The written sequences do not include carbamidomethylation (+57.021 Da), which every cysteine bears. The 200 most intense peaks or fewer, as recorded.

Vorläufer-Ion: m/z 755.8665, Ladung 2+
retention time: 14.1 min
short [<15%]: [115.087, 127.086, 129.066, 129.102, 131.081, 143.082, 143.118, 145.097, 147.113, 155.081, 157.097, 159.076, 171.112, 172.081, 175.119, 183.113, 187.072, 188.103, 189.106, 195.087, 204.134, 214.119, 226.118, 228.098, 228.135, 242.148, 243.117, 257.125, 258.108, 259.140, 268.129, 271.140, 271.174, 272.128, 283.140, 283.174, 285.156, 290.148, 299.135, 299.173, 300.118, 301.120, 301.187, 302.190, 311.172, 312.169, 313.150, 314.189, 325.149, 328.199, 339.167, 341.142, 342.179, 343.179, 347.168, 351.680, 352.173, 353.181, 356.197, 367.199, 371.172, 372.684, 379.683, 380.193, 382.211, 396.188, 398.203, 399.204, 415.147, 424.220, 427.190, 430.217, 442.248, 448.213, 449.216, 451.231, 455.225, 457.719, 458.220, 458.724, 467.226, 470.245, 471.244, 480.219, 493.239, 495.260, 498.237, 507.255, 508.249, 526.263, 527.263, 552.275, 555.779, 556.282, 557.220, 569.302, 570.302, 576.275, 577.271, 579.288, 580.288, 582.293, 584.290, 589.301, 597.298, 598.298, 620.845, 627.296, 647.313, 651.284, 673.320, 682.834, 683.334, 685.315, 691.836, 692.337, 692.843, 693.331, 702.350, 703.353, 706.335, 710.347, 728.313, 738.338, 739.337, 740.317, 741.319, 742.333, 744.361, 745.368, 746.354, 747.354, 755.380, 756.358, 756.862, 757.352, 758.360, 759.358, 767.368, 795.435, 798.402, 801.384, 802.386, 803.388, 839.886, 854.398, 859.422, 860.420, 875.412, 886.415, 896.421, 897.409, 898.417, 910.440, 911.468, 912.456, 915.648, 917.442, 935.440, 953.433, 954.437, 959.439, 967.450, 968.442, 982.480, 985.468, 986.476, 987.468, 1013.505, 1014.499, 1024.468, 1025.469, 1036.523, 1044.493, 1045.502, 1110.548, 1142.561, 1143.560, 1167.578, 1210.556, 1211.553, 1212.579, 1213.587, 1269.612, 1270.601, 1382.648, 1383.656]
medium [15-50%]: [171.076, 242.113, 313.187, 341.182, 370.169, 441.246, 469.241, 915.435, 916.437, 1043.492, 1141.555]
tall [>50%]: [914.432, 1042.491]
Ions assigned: 175.119 y1 +R; 290.148 y2 +D; 347.168 y3 +G; 448.213 y4 +T; 576.275 y6 +GA; 647.313 y7 +A; 744.361 y8 +P; 801.384 y9 +G; 914.432 y10 +P[Oxidation]; 457.719 y10^2; 985.468 y11 +A; 493.239 y11^2; 1042.491 y12 +G; 1141.555 y13 +V; 1269.612 y15 +GA; 691.836 y16^2 +P[Oxidation]; 129.066 b2 +GA; 242.113 b3 +P[Oxidation]; 299.135 b4 +G; 370.169 b5 +A; 469.241 b6 +V; 526.263 b7 +G; 597.298 b8 +A; 710.347 b9 +P[Oxidation]; 767.368 b10 +G; 896.421 y10-18; 897.409 y10-17; 967.450 y11-18; 1025.469 y12-17; 682.834 y16-18^2; 451.231 b6-18; 508.249 b7-18; 579.288 b8-18; 214.119 a3; 271.140 a4; 342.179 a5; 441.246 a6; 569.302 a8; 127.086 int GP-28; 129.102 int VG-28; 131.081 int TG-28; 143.082 int P[Oxidation]G-28; 143.118 int AV-28; 155.081 int GP; 157.097 int VG; 159.076 int TG; 171.076 int P[Oxidation]G; 171.112 int AV; 226.118 int GPA; 228.135 int GAV; 268.129 int P[Oxidation]GP; 283.140 int GPAG; 285.156 int GAVG; 299.173 int AVGA; 313.150 int AP[Oxidation]GA; 339.167 int AP[Oxidation]GP; 341.182 int P[Oxidation]GAV; 396.188 int P[Oxidation]GPAG; 398.203 int P[Oxidation]GAVG; 455.225 int PAGATG; 467.226 int P[Oxidation]GPAGA; 172.081 int P[Oxidation]G 13C; 243.117 b3 13C; 343.179 a5 13C; 371.172 b5 13C; 399.204 int P[Oxidation]GAVG 13C; 442.248 a6 13C; 449.216 y4 13C; 458.220 y10^2 13C; 458.724 y10^2 13C2; 470.245 b6 13C; 471.244 b6 13C2; 527.263 b7 13C; 570.302 a8 13C; 580.288 b8-18 13C; 598.298 b8 13C; 683.334 y16-18^2 13C; 692.337 y16^2 13C; 692.843 y16^2 13C2; 745.368 y8 13C; 802.386 y9 13C; 803.388 y9 13C2; 898.417 y10-17 13C; 915.435 y10 13C; 916.437 y10 13C2; 917.442 y10 13C3; 986.476 y11 13C; 1043.492 y12 13C; 1044.493 y12 13C2; 1045.502 y12 13C3; 1142.561 y13 13C; 1143.560 y13 13C2
Assignment: GAP[Oxidation]GAVGAP[Oxidation]GPAGATGDR
Confidence in the match: 90%
Next best: none close
Modified residues: oxidation on P3 and oxidation on P9
Elemental formula: C61H99N21O24
Monoisotopic mass: 1509.7172 Da
Precursor error: +0.8 ppm
Explained intensity: 75%
Cleavages seen: 15 of 17
Measured neutral mass: 1509.718 Da
Order taken from the database: G1-A2, G13-A14

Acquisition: Sample source (organism): Homo sapiens. Conditions of this sample: material: dermis (de-epithelialized skin); extract: 4 M guanidine hydrochloride (integral ECM fraction). Protease for the digest: trypsin. Instrument | Q Exactive.